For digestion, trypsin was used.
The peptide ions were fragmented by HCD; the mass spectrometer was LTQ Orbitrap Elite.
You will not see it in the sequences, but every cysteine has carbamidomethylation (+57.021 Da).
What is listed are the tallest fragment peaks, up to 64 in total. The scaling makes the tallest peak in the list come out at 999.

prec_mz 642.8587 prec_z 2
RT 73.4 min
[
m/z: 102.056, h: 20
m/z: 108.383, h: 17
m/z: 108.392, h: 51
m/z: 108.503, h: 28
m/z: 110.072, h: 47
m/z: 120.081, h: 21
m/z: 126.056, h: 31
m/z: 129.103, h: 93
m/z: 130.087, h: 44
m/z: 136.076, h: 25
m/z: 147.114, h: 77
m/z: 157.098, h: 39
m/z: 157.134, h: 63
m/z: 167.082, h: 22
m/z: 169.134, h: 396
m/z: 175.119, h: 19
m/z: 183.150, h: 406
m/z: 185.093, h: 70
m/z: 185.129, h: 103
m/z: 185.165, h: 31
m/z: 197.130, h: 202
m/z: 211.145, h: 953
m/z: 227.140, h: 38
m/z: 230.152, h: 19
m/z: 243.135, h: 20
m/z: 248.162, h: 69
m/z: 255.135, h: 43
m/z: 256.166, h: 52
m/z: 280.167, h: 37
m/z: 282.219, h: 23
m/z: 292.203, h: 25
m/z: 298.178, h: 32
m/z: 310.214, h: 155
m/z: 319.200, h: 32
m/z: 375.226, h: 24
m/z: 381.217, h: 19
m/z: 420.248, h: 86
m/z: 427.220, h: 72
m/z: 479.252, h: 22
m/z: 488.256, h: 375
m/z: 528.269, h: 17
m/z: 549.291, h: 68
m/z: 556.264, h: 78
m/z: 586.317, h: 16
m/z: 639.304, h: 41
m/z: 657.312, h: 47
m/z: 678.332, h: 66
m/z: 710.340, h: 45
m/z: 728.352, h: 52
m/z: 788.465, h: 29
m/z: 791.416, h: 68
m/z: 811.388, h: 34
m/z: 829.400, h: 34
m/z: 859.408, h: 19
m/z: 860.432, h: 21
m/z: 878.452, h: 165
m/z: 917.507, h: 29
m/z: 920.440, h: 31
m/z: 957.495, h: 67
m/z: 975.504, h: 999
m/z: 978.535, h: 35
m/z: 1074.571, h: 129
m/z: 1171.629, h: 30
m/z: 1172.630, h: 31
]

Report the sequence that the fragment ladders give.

The neutral mass is 1283.703 Da for the 2+ precursor at m/z 642.8587.

The y series is read from the C-terminus and starts from water plus a proton (19.018):
y1 147.114: +128.096 = K
y2 248.162: +101.048 = T
y3 319.200: +71.038 = A
y4 420.248: +101.048 = T
y5 549.291: +129.043 = E
y6 678.332: +129.041 = E
y7 791.416: +113.084 = L/I
y8 878.452: +87.036 = S
y9 975.504: +97.052 = P
y10 1074.571: +99.067 = V
y11 1171.629: +97.058 = P
Whole peptide (MH+) minus the last y ion: 113.08 = L/I

b series | from N-terminus | start H+ (1.007):
b2 211.145: +210.138 = possibly L/I + P (order not shown)
b3 310.214: +99.069 = V

Peptide: LPVPSLEETATK | calculated mass: 1283.697 Da. The steps do not tell L from I, so the letters chosen there are not shown by the ladders.

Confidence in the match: 99%
Labelled peaks: {"102.056": "immonium E", "129.103": "y1-H2O", "130.087": "y1-NH3", "147.114": "y1", "157.098": "internal PS-CO", "167.082": "internal PS-H2O", "169.134": "internal PV-CO", "183.150": "a2", "185.093": "internal PS", "197.130": "internal PV", "211.145": "b2", "230.152": "y2-H2O", "243.135": "internal LE", "248.162": "y2", "280.167": "internal PSL-H2O", "282.219": "a3", "292.203": "b3-H2O", "298.178": "internal PSL", "310.214": "b3", "319.200": "y3", "381.217": "internal PVPS", "420.248": "y4", "427.220": "internal PSLE", "479.252": "y9-H2O++", "488.256": "y9++", "549.291": "y5", "556.264": "internal PSLEE", "586.317": "y11++", "657.312": "internal PSLEET", "678.332": "y6", "791.416": "y7", "878.452": "y8", "957.495": "y9-H2O", "975.504": "y9", "1074.571": "y10", "1171.629": "y11", "1172.630": "y11 M+1"}